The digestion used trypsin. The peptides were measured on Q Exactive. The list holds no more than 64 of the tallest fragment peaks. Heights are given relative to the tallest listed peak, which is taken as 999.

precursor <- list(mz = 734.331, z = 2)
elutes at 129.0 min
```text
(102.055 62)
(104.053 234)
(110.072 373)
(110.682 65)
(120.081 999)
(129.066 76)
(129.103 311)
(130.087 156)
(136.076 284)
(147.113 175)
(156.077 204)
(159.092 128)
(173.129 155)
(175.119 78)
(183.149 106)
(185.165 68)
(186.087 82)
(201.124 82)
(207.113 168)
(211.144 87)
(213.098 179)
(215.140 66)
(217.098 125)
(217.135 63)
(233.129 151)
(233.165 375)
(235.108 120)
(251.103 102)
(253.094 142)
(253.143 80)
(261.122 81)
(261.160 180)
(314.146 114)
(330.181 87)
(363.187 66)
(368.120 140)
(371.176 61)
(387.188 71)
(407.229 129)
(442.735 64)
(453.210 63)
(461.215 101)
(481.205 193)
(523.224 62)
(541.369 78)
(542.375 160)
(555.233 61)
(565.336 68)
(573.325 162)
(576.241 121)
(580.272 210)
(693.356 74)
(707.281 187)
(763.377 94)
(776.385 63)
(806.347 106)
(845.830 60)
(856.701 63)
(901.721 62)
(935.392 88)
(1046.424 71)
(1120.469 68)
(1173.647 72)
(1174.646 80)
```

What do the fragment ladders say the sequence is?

From precursor m/z 734.331 and charge 2+, the neutral mass comes to 1466.647 Da.

y ions in order from the C-terminus, measured from water plus a proton (19.018):
y1 156.077: +137.059 = H
y2 213.098: +57.021 = G
y3 314.146: +101.048 = T
y4 461.215: +147.069 = F
y5 576.241: +115.026 = D
y6 707.281: +131.040 = M
y7 806.347: +99.066 = V
y8 935.392: +129.045 = E
y10 1120.469: +185.077 = a gap that fits A + N, or G + Q (order open)
From the end of the y ladder to the whole peptide (MH+): 347.19 = a gap, not read here

That gives (347.19 Da)(185.077 Da)EVMDFTGH; these steps do not settle the rest.

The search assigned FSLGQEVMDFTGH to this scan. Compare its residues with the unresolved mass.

- FSL: calculated 347.185, observed 347.19
- GQ: calculated 185.080, observed 185.077
The whole peptide comes to 1466.650 Da, against 1466.647 measured.

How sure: 99%
Ions assigned:
102.055: E immonium
104.053: M immonium
110.072: H immonium
120.081: F immonium
156.077: y(1)
207.113: a(2)
213.098: y(2)
217.098: b(2)-H2O
235.108: b(2)
314.146: y(3)
330.181: b(3)-H2O
461.215: y(4)
523.224: y(9)-H2O^2
576.241: y(5)
707.281: y(6)
806.347: y(7)
935.392: y(8)
1046.424: y(9)-NH3
1120.469: y(10)